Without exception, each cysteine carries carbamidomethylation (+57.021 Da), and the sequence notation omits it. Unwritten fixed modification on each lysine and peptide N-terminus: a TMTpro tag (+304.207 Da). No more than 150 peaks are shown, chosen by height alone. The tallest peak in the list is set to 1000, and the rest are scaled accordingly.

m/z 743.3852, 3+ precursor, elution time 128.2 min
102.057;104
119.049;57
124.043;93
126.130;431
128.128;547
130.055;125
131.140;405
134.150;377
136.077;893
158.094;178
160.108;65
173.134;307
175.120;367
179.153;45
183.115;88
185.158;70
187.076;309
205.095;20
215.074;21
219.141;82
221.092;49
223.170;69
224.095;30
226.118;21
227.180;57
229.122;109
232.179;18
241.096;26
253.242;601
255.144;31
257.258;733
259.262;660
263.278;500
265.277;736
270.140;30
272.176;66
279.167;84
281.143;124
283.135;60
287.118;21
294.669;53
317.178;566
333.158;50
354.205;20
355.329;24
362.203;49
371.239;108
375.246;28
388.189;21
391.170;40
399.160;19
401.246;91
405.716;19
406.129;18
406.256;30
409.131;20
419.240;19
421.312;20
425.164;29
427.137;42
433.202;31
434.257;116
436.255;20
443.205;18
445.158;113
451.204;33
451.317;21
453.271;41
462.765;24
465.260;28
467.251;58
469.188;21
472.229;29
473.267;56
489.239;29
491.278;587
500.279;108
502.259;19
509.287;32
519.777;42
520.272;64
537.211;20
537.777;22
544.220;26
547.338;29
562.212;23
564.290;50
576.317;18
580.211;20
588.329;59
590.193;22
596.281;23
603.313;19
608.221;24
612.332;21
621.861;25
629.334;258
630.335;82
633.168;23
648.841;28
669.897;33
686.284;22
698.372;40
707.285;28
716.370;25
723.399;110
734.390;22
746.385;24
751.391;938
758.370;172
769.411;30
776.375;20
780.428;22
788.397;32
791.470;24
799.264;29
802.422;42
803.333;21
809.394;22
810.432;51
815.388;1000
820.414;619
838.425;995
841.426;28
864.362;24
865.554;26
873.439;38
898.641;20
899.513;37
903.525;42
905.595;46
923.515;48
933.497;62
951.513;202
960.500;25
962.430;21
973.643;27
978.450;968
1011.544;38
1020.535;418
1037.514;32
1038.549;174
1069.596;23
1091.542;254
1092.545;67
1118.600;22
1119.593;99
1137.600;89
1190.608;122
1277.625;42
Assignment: EGPYSISVLYGEEEVPR
Conf.: confident
Calculated monoisotopic mass: 2227.1333 Da | Precursor mass error: +0.2 ppm | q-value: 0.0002 | Neutral mass: 2227.134 Da | Order taken from the database: none
Ion assignments:
- tag reporter, 126.130
- tag reporter, 128.128
- tag reporter, 131.140
- tag reporter, 134.150
- imm Y, 136.077
- y1-NH3, 158.094
- y1, 175.120
- int(YG), 221.092
- y2-NH3, 255.144
- y2, 272.176
- y3, 371.239
- a1, 406.256
- b1, 434.257
- int(GEEE), 445.158
- b2-H2O, 473.267
- b2, 491.278
- y4, 500.279
- b3, 588.329
- y5, 629.334
- y5 isotope, 630.335
- a4, 723.399
- b4, 751.391
- y6, 758.370
- a5, 810.432
- y7, 815.388
- b5-H2O, 820.414
- b5, 838.425
- a6, 923.515
- b6-H2O, 933.497
- b6, 951.513
- y8, 978.450
- b7-H2O, 1020.535
- b7, 1038.549
- y9, 1091.542
- y9 isotope, 1092.545
- b8-H2O, 1119.593
- b8, 1137.600
- y10, 1190.608
- y11, 1277.625

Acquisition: The specimen is from Cricetulus griseus. Sample details: run type: fraction series; strain: CHO-K1 GS; material: cells; extract: tryptic peptides, high pH reversed-phase fraction; fraction: fraction 2. Digestion of the proteins employed trypsin. Instrument | timsTOF Pro.